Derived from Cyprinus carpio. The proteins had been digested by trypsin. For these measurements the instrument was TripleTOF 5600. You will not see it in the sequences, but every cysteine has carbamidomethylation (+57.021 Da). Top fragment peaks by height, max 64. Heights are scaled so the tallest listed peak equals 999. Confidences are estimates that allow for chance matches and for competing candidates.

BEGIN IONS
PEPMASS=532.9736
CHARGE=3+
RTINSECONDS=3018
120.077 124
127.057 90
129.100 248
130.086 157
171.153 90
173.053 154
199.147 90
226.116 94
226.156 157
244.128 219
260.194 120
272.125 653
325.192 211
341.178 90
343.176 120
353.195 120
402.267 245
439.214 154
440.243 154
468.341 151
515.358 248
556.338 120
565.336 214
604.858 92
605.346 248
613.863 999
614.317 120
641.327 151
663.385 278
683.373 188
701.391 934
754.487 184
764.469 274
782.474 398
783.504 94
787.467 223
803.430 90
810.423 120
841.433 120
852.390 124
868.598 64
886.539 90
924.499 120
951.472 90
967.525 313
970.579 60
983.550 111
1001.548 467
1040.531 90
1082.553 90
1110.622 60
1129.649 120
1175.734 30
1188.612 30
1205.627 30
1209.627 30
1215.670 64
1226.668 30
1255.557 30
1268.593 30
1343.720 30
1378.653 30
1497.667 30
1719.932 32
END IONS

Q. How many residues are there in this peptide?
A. The peptide has 16 residues.

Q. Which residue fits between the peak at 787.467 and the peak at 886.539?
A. A difference of 99.072 is observed; it matches valine (V), residue mass 99.068.

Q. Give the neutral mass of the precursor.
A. Multiplying (m/z − 1.00728) by 3 gives a neutral mass of 1595.899 Da.

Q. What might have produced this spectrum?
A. GDVVPKDVNSAIAAIK 0.99

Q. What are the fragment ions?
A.
  129.100 y1-H2O
  130.086 y1-NH3
  173.053 b2
  226.156 int. PK
  244.128 a3
  260.194 y2
  272.125 b3
  341.178 int. PKD
  402.267 y4
  515.358 y5
  556.338 y11-H2O^2+
  565.336 y11^2+
  604.858 y12-H2O^2+
  605.346 y12-NH3^2+
  613.863 y12^2+
  641.327 int. PKDVNS
  663.385 y13^2+
  787.467 y8
  810.423 b8
  886.539 y9
  983.550 y10-H2O
  1001.548 y10
  1082.553 b11
  1129.649 y11

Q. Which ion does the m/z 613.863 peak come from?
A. The ion y12^2+ accounts for m/z 613.863: the last 12 residues (PKDVNSAIAAIK), charge 2+.

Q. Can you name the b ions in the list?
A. b2, b3, b8 and b11.

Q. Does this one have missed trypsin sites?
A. The sequence shows 1: after K6.